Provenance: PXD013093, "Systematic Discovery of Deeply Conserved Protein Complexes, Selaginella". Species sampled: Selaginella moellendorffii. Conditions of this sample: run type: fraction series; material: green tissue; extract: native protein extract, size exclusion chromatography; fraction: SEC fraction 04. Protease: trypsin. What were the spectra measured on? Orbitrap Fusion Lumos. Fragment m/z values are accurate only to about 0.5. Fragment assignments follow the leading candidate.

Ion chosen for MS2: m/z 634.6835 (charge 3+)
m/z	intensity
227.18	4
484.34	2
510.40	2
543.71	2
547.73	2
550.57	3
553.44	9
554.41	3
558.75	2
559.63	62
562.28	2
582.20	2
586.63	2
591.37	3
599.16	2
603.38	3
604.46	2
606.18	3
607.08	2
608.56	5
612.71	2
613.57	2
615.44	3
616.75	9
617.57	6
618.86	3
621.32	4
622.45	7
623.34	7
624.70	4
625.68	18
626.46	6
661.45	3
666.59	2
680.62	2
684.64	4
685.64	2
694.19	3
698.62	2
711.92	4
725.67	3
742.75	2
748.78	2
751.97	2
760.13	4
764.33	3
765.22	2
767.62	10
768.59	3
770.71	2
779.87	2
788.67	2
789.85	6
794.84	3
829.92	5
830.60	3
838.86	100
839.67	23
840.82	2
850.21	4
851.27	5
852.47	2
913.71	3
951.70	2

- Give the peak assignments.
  {"789.85": "y15++", "838.86": "y16++", "559.63": "y16+++", "227.18": "b2", "510.40": "b5", "623.34": "b6", "553.44": "y16-H2O+++"}

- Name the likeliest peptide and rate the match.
  ILPEGIHQTPADVVEVGK 95%